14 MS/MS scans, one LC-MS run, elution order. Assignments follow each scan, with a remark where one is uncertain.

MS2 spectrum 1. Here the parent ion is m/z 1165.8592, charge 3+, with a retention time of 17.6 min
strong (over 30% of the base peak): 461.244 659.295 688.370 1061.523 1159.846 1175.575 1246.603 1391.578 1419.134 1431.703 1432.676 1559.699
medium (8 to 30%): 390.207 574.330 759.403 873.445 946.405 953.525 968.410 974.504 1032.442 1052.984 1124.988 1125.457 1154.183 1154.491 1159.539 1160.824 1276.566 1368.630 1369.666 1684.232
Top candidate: KNATEDTGESKDDGSGSQQQGQANSTNANLANTR with an M+1 precursor
Reliability: 0.45
Other possibilities: KNATEDTGESKDDGSGSQQQGQ[Deamidated]ANSTNANLANTR 0.40
The extra dalton could be deamidation or an isotope peak.
What each peak is, assuming the first:
390.207  y3+
461.244  y4+
574.330  y5+
659.295  b6+
688.370  y6+
759.403  y7+
873.445  y8+
946.405  b9+
968.410  b19++
974.504  y9+
1032.442  b20++
1061.523  y10+
1124.988  b22++
1159.539  parent-H2O+++
1159.846  parent-NH3+++
1175.575  y11+
1246.603  y12+
1276.566  b12+
1391.578  b13+
1431.703  y14+

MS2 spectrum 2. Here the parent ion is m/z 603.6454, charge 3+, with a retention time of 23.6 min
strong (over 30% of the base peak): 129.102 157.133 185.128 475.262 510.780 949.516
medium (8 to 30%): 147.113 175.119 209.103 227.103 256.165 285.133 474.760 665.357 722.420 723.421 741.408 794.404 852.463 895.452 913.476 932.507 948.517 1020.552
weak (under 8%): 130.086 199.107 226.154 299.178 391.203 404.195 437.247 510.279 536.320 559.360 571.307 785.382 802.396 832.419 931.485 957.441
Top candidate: LEEREAGKTEEVVYR with an M+1 precursor
Reliability: 0.90
Other possibilities: none
PTMs: none | Formula: C77H126N22O28 | Intensity explained: 10% | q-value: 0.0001 | From protein: Triosephosphate isomerase (100114064, A0A7M7IUE0) | Order not shown by the fragments: L1-G7, V13-Y14
What each peak is:
175.119  y1+
437.247  y3+
536.320  y4+
665.357  y5+
785.382  b7+
794.404  y6+
895.452  y7+
913.476  b8+

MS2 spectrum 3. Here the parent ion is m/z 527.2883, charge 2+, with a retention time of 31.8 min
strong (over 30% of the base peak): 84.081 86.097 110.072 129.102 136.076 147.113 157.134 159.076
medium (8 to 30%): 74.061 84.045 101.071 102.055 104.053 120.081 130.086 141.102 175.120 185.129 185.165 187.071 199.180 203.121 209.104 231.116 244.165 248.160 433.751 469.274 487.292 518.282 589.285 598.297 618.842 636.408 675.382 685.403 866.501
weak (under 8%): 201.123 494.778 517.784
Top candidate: DATEKLFTK with an M+1 precursor
Reliability: 0.99
Other possibilities: none
PTMs: none | Formula: C47H77N11O16 | Intensity explained: 61% | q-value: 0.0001 | From protein: Sterol carrier protein 2 (A0A7M7G887) | Order not shown by the fragments: T3-E4, K5-F7
What each peak is:
74.061  imm T
84.045  imm E-H2O
84.081  imm K-NH3
86.097  imm L/I
102.055  imm E
120.081  imm F
129.102  y1-H2O+
130.086  y1-NH3+
147.113  y1+
159.076  a2+
187.071  b2+
248.160  y2+
433.751  y7++
469.274  y8++
517.784  parent-H2O++
518.282  parent-H2O++ M+1
636.408  y5+
866.501  y7+

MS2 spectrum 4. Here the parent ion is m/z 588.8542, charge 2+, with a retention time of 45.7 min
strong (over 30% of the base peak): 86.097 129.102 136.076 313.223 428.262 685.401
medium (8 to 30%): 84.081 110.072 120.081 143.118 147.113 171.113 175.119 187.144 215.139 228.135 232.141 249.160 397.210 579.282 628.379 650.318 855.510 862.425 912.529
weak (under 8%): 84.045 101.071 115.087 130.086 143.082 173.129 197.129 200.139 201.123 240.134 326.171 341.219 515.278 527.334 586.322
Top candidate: KALSDVAMIVK with an M+2 precursor
Reliability: 0.70
Other possibilities: none
What each peak is:
84.081  imm K-NH3
86.097  imm L/I
129.102  y1-H2O+
130.086  y1-NH3+
147.113  y1+
200.139  b2+
313.223  b3+
515.278  b5+

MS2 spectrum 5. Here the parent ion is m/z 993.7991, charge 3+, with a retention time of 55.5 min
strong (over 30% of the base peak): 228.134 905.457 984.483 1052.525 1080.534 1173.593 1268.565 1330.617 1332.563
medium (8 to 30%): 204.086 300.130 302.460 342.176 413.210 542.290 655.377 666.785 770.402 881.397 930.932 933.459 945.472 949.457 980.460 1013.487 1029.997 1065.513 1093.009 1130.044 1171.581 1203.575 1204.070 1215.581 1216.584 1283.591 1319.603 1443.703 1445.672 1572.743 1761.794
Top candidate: INNAC[Carbamidomethyl]FEAVVVTNTIPQDAHM[Oxidation]KDC[Carbamidomethyl]SK with an M+1 precursor
Reliability: 0.90
Other possibilities: none
PTMs: carbamidomethylation on C5, oxidation on M21 and carbamidomethylation on C24 | Formula: C124H200N36O43S3 | Intensity explained: 46% | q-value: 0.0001 | Order not shown by the fragments: I1-N2, T12-I15, P16-K26
What each peak is:
228.134  b2+
300.130  int NNA
342.176  b3+
413.210  b4+
666.785  y11++
881.397  y15++
930.932  y16++
980.460  y17++
1029.997  y18++
1065.513  y19++
1130.044  y20++
1171.581  y21-CH4SO++
1203.575  y21++
1204.070  y21++ M+1
1268.565  y11-CH4SO+
1283.591  y22++
1332.563  y11+
1761.794  y15+

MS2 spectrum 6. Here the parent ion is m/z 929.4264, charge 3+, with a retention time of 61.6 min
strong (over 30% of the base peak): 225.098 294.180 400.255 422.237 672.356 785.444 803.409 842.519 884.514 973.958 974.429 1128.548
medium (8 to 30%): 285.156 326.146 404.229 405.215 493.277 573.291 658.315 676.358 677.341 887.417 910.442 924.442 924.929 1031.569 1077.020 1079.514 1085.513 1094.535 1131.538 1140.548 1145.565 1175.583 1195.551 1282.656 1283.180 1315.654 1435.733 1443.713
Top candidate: LSDKEVLVFNSYC[Carbamidomethyl]EQSKDC[Trioxidation]AQFK
Reliability: 0.35
Other possibilities: none
What each peak is:
294.180  y2+
404.229  y3-H2O+
405.215  y3-NH3+
422.237  y3+
493.277  y4+
573.291  b5+
672.356  b6+
785.444  b7+
884.514  b8+
974.429  y8+
1031.569  b9+

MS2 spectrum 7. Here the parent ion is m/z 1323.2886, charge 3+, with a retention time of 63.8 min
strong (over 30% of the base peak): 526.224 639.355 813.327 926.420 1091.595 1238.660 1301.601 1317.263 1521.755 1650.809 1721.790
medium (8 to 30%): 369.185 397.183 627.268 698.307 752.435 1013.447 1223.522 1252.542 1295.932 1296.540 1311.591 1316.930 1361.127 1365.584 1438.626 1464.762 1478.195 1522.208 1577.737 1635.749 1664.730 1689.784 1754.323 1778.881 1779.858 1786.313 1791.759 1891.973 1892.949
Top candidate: TTGHETADLSSFSSANNAHM[Oxidation]LQEGPEFPQNLPNGPVR with an M+1 precursor
Reliability: 0.30
Other possibilities: TTGHETADLSSFSSANNAHM[Oxidation]LQ[Deamidated]EGPEFPQNLPNGPVR 0.20; TTGHETADLSSFSSANN[Deamidated]AHM[Oxidation]LQEGPEFPQNLPNGPVR 0.20; TTGHETADLSSFSSAN[Deamidated]NAHM[Oxidation]LQEGPEFPQNLPNGPVR 0.15
The extra dalton could be deamidation or an isotope peak.
What each peak is, assuming the first:
369.185  a4+
397.183  b4+
526.224  b5+
627.268  b6+
639.355  y6+
698.307  b7+
752.435  y7+
813.327  b8+
926.420  b9+
1013.447  b10+
1091.595  y10+
1223.522  b23++
1238.660  y11+
1316.930  parent-H2O+++
1317.263  parent-NH3+++
1438.626  b27++
1464.762  y13+
1521.755  y14+
1577.737  y29++
1650.809  y15+
1664.730  b31++
1778.881  y16+
1791.759  b18+
1891.973  y17+

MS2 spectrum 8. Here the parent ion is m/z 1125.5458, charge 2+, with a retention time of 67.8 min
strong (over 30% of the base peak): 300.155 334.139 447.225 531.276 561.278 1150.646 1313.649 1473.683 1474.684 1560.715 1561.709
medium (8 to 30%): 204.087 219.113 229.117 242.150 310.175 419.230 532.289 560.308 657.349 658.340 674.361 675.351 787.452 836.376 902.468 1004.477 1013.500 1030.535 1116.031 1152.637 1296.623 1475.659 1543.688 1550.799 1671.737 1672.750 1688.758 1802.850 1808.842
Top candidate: LDAFLQSC[Carbamidomethyl]PADQDIINHYK with an M+2 precursor
Reliability: 0.99
Other possibilities: none
PTMs: carbamidomethylation on C8 | Formula: C99H150N26O32S | Intensity explained: 75% | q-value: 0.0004 | From protein: CLIC N-terminal domain-containing protein (100116483, A0A7M7G2X0) | Order not shown by the fragments: L1-D2, P9-D11, N16-H17, Y18-K19
What each peak is:
219.113  int AF
229.117  b2+
242.150  int LQ
300.155  b3+
310.175  y2+
334.139  int DAF
419.230  a4+
447.225  b4+
560.308  b5+
561.278  y4+
674.361  y5+
787.452  y6+
836.376  y14-NH3++
902.468  y7+
1013.500  y8-NH3+
1030.535  y8+
1116.031  parent-NH3++
1296.623  y11-NH3+
1313.649  y11+
1473.683  y12+
1474.684  y12+ M+1
1543.688  y13-NH3+
1560.715  y13+
1561.709  y13+ M+1
1671.737  y14-NH3+
1672.750  y14-NH3+ M+1
1688.758  y14+

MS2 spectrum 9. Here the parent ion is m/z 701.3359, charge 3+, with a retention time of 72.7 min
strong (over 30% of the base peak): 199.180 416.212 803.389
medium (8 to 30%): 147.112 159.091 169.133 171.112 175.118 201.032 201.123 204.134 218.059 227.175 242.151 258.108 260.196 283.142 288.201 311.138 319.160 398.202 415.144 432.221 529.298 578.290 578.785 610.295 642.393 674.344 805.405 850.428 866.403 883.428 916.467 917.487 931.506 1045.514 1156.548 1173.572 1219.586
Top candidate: GLLGNANNEPSDDYILPN[Deamidated]GK
Reliability: 0.90
Other possibilities: none
PTMs: deamidation on N18 | Formula: C90H140N24O34 | Intensity explained: 41% | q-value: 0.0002 | From protein: Apolipophorins (100120378, A0A7M7G5E8) | Order not shown by the fragments: G1-L2, L3-E9, P10-I15
What each peak is:
147.112  y1+
171.112  b2+
204.134  y2+
319.160  y3+
398.202  y4-H2O+
415.144  int PSDD
416.212  y4+
529.298  y5+
610.295  y11++
866.403  b9-NH3+
883.428  b9+
1219.586  y11+

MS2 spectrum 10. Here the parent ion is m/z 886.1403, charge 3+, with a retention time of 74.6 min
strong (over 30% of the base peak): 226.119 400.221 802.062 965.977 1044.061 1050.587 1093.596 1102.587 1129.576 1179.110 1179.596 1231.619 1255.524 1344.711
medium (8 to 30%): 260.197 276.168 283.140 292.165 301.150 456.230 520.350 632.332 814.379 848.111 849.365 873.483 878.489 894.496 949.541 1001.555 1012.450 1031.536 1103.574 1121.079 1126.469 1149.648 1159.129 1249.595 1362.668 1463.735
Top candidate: LPQMVSNVSLNKLETQQLNLETR with an M+1 precursor
Reliability: 0.75
Other possibilities: LPQ[Deamidated]MVSNVSLNKLETQQLNLETR 0.10
The extra dalton could be deamidation or an isotope peak.
From protein: Eukaryotic translation initiation factor 3 subunit A (100116055, A0A7M7GFH7)
What each peak is, assuming the first:
276.168  y2+
283.140  int VSN-H2O
301.150  int VSN
400.221  int VSNV
456.230  int PQMV
632.332  y5+
873.483  y7+
1001.555  y8+
1044.061  y18++
1093.596  y19++
1102.587  y9+
1159.129  y20++
1231.619  y10+
1344.711  y11+

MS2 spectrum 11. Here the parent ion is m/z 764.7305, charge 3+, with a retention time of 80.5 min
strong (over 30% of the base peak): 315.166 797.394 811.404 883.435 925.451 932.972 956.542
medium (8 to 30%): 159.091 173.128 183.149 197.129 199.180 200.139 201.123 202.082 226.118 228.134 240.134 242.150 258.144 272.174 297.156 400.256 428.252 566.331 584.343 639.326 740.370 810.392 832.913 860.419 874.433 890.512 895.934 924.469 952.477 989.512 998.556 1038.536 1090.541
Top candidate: LSNLVTAPSGVTLQDANAILEK plus a calcium ion in place of two protons (+37.947 Da), site not determined
Reliability: 0.40
Other possibilities: none
What each peak is:
173.128  a2+
200.139  int NL-CO
201.123  b2+
202.082  int SN
228.134  int NL
242.150  int LQ
258.144  y2-H2O+
297.156  b3-H2O+
315.166  b3+
400.256  a4+
428.252  b4+
797.394  y15++
832.913  y16++
874.433  y17-H2O++
883.435  y17++
932.972  y18++
989.512  y19++

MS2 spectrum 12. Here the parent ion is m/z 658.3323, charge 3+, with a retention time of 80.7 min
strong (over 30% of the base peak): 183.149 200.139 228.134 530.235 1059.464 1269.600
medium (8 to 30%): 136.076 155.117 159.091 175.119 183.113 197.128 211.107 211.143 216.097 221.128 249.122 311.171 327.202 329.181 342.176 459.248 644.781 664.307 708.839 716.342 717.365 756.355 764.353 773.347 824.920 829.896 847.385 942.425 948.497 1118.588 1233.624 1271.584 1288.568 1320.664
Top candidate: NLNITFPIPDMQEHFR with an M+1 precursor
Reliability: 0.99
Other possibilities: none
PTMs: none | Formula: C89H134N24O25S | Intensity explained: 64% | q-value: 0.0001 | Order not shown by the fragments: N1-L2, I4-T5, P7-I8, P9-D10, Q12-E13, H14-F15
What each peak is:
175.119  y1+
183.149  int PI-CO
200.139  a2+
211.107  b2-NH3+
211.143  int PI
221.128  int TF-CO
228.134  b2+
249.122  int TF
311.171  int NIT-H2O
329.181  int NIT
342.176  b3+
459.248  y3+
530.235  y8++
708.839  y11++
716.342  y5+
847.385  y6+
1059.464  y8+
1269.600  y10+

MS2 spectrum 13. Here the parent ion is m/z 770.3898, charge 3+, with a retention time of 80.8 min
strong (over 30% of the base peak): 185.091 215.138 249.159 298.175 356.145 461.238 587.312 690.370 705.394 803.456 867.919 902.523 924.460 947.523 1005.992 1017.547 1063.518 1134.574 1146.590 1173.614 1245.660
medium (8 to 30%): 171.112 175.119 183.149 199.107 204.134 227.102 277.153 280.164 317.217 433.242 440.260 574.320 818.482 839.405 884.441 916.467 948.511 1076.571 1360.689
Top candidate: SPIYLGSTEDVEDVLNC[Carbamidomethyl]IKR with an M+1 precursor
Reliability: 0.99
Other possibilities: none
PTMs: carbamidomethylation on C17 | Formula: C99H162N26O35S | Intensity explained: 60% | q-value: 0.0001 | From protein: Fructose-1,6-bisphosphatase isozyme 2 (100114529, A0A7M7IPB6) | Order not shown by the fragments: S1-P2, S7-E9, N16-K19
What each peak is:
171.112  int LG
175.119  y1+
185.091  b2+
249.159  int IY-CO
277.153  int IY
280.164  b3-H2O+
298.175  b3+
433.242  a4+
461.238  b4+
574.320  b5+
690.370  y5+
803.456  y6+
839.405  y14++
867.919  y15++
902.523  y7+
924.460  y16++
1005.992  y17++
1017.547  y8+
1146.590  y9+
1245.660  y10+
1360.689  y11+

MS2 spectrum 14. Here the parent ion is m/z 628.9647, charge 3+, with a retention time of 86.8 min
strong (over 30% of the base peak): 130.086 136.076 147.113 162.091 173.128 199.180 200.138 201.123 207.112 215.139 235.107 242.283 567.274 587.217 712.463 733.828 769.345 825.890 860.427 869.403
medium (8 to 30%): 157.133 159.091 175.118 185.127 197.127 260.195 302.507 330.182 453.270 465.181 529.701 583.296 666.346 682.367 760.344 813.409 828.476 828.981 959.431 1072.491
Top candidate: FSLALDEDEDPLEILK with a calcium ion in place of two protons (+37.947 Da); the site is not settled
Reliability: 0.40
Other possibilities: none
What each peak is:
130.086  y1-NH3+
147.113  y1+
157.133  int LA-CO
173.128  int SL-CO
185.127  int LA
201.123  int SL
207.112  a2+
235.107  b2+
260.195  y2+
330.182  b3-H2O+
453.270  int PLEI
712.463  y6+
733.828  y12++
760.344  y13-H2O++
769.345  y13++
825.890  y14++
869.403  y15++

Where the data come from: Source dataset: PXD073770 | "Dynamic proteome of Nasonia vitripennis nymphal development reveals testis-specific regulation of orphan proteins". Sample: Nasonia vitripennis. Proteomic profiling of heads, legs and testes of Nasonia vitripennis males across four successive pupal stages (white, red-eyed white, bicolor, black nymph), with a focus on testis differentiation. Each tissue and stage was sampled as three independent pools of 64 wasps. The digesting enzyme was trypsin. The experiment used Q Exactive HF as its mass spectrometer.